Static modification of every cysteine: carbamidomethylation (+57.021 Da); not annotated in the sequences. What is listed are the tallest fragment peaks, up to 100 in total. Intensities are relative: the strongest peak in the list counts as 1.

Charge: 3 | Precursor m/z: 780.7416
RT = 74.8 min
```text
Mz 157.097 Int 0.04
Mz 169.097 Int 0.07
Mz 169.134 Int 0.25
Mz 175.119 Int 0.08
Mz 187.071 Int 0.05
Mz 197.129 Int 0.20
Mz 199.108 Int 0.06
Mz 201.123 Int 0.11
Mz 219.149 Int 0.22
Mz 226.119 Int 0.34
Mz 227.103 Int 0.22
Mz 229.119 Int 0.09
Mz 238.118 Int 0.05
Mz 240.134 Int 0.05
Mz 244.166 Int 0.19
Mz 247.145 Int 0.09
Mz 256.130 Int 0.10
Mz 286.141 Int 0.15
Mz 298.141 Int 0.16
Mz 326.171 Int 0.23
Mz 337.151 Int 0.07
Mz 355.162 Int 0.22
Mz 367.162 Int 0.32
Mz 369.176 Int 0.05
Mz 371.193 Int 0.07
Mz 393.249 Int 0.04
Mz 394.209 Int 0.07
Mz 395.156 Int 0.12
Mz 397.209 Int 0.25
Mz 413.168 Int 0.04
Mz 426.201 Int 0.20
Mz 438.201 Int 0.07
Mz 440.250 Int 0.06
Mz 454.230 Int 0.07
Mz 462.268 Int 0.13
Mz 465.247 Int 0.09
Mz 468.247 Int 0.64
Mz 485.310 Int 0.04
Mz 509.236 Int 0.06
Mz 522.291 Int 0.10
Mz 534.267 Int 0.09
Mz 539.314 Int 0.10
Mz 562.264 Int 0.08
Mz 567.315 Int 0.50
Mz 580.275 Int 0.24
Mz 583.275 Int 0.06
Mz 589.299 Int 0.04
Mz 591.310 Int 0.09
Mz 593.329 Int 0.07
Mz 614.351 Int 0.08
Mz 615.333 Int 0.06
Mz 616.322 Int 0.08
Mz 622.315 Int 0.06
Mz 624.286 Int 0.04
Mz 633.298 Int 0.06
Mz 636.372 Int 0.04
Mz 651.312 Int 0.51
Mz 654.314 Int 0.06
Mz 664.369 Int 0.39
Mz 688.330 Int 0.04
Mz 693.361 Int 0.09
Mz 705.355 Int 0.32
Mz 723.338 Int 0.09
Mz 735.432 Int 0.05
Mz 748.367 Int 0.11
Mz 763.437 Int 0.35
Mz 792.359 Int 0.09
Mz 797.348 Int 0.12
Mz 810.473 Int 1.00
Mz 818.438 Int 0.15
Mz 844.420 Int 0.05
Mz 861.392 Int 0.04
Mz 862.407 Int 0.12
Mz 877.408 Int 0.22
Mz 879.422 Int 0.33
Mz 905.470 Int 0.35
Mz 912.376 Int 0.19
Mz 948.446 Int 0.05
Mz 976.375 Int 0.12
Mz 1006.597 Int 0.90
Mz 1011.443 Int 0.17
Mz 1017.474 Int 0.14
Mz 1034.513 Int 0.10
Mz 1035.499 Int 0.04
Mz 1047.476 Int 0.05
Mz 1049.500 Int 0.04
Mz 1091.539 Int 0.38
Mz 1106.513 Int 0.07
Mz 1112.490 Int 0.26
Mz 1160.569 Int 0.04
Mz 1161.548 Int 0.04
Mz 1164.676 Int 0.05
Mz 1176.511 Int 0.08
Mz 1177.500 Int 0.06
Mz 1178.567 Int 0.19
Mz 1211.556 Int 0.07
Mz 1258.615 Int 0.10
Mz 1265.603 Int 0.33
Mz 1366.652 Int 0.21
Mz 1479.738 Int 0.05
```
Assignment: VEPQPAADAPEASAPVPVEAAVPK [very strong]
Mods: none; Molecular formula: C104H166N26O35; Error: +0.9 ppm; Intensity explained: 42%; Bond coverage: 13 of 23
Peak identities:
mz,ion
201.123,a2
229.119,b2
238.118,SAP-H2O internal
240.134,PAA internal
244.166,y2
256.130,SAP internal
298.141,APE internal
326.171,b3
337.151,EPQ-H2O internal
355.162,EPQ internal
369.176,APEA internal
371.193,VEAA internal
393.249,PVPV internal
394.209,PQPA internal
397.209,PVEA internal
413.168,DAPE internal
426.201,PAADA internal
454.230,b4
465.247,PQPAA internal
468.247,PVEAA internal
485.310,y5
522.291,PVPVE internal
539.314,y11^2
567.315,PVEAAV internal
580.275,PQPAAD internal
593.329,PVPVEA internal
614.351,y6
622.315,b6
693.361,b7
810.473,y8
862.407,b9-NH3
879.422,b9
1006.597,y10
1164.676,y12
Probable co-eluting peptide: FVTATSPASLTSSGESLNESTVR, charge 3, m/z 781.06; its peaks: y1 175.119, b2 247.145, y4 462.268, y5 591.310, y6 705.355, y7 818.438, y8 905.470, y9 1034.513, y10 1091.539, y11 1178.567, y12 1265.603, y13 1366.652, y14 1479.738

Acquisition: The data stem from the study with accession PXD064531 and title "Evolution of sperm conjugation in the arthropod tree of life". The digestion used trypsin. Mass spectrometer: Orbitrap Fusion Lumos.